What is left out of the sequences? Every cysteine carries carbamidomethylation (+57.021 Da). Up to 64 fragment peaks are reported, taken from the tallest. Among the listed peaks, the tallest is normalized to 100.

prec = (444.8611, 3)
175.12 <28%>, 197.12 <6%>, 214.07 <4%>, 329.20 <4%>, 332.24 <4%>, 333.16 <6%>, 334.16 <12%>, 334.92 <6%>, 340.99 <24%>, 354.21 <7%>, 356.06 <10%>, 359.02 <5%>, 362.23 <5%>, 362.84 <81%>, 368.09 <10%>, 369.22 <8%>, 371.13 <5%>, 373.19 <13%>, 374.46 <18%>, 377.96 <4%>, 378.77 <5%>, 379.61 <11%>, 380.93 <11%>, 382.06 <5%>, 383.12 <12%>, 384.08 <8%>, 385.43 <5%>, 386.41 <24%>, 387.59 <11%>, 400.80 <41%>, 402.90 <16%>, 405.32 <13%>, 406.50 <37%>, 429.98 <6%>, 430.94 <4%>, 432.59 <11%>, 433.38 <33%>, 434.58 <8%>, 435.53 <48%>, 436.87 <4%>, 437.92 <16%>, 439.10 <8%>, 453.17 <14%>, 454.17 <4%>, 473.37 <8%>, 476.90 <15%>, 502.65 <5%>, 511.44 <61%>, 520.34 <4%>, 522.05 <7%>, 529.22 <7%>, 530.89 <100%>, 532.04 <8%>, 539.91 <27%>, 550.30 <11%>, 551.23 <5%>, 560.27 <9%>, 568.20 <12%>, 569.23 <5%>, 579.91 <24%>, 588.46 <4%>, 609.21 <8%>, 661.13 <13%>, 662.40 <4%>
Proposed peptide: GRS[+79.9663]IDRDYDR [almost certain]
Modifications: phosphorylation on S3
Chemical formula: C50H82N19O22P
Theoretical neutral mass: 1331.5619 Da
Precursor mass error: -0.4 ppm
Share of listed intensity explained: 43%
Bonds covered: 6 of 9
Residues the ladder does not order: G1-R2, I4-D5, Y8-D9
Fragment matches: b9-H3PO4++ (530.89), y5++ (362.84), y8-H3PO4++ (511.44), y1+ (175.12), b9++ (579.91), y7++ (476.90), y3+ (453.17), b6-H3PO4++ (334.16), y4+ (568.20), b6++ (383.12), b3+ or b9-H2O+++ (380.93), y8++ (560.27), b5+ (609.21), b8-H3PO4++ (473.37), y4+ iso1 (569.23), y3+ iso1 (454.17), b2+ (214.07)

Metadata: The analysed material came from Mus musculus. Mouse dendritic-like JAWS II cells were induced to express GFP-fused Bartonella henselae effector BepD constructs. Phosphoproteomics was used to identify signaling changes, including STAT3 stimulation. Sample conditions: strain: JAWS II; extract: TiO2 phosphopeptide enrichment. Data acquired on LTQ Orbitrap Elite. Fragment m/z values are accurate only to about 0.5.